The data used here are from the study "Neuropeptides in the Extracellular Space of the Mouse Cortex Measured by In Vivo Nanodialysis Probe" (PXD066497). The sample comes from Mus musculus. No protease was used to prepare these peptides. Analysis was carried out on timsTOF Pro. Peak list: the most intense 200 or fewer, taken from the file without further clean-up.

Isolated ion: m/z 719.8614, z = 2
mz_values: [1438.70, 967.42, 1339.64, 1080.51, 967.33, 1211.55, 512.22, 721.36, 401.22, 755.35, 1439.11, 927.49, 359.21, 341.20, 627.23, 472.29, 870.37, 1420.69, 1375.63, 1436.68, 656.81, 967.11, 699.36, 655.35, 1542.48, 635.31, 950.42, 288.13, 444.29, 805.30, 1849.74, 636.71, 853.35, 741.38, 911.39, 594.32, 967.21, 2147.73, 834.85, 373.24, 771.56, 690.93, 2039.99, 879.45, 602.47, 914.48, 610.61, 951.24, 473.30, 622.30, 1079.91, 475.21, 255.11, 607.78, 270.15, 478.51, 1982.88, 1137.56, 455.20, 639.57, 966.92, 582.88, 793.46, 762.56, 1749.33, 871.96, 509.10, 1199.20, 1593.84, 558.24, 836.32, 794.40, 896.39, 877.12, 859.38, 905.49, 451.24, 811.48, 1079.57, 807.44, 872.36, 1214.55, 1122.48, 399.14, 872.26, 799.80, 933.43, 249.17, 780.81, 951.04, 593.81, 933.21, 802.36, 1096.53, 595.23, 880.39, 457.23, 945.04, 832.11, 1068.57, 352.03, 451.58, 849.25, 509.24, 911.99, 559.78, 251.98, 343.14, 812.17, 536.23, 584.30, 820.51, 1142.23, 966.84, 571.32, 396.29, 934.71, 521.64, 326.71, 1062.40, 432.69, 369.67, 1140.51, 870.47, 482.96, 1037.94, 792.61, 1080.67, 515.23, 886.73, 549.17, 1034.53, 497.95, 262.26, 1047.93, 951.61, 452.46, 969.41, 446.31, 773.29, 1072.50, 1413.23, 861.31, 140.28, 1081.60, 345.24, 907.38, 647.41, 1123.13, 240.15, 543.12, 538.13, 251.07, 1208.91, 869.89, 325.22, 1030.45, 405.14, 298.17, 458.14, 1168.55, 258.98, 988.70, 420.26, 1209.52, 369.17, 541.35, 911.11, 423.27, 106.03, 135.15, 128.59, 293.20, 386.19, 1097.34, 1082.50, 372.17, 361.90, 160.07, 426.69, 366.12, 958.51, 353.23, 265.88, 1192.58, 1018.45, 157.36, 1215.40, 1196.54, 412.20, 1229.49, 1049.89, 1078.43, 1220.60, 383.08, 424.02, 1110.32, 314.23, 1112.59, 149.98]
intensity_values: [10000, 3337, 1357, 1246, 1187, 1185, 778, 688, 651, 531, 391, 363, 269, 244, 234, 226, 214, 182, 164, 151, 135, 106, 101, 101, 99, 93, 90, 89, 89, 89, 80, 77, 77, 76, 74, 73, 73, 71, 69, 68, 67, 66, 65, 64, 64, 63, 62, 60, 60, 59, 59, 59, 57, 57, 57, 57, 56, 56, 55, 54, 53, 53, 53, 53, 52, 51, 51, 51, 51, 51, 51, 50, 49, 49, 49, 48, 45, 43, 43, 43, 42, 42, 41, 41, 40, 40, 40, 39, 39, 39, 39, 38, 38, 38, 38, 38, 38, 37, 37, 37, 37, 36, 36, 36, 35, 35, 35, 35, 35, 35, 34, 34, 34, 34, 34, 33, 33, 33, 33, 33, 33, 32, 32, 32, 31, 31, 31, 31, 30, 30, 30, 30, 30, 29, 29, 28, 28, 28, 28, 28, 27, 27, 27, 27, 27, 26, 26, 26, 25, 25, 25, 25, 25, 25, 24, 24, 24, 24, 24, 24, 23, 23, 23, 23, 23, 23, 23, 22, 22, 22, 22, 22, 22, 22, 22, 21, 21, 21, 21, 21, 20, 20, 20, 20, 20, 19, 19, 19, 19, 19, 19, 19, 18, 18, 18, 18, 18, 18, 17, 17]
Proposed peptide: VKMLPDKDCRYA, secure, 99%
Modified residues: none
Elemental formula: C62H103N17O18S2
Calculated mass: 1437.7108 Da
Intensity explained: 65%
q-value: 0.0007
From protein: Cofilin-1 (Cfl1, P18760)
Residues: 72-83
Order not fixed by the main ion series: K7-D8, C9-R10, Y11-A12
Fragment assignments: prec = 1438.70 | y8 = 967.42 | y11 = 1339.64 | y9 = 1080.51 | y10 = 1211.55 | y4 = 512.22 | y6 = 755.35 | b8 = 927.49 | b3 = 359.21 | b4 = 472.29 | y7 = 870.37 | y7-NH3 = 853.35 | b4 iso1 = 473.30 | y8-H2O(2+) = 475.21 | b10(2+) = 593.81 | y6-NH3(2+) = 369.67 | y6-H2O(2+) = 369.17 | y7-H2O(2+) = 426.69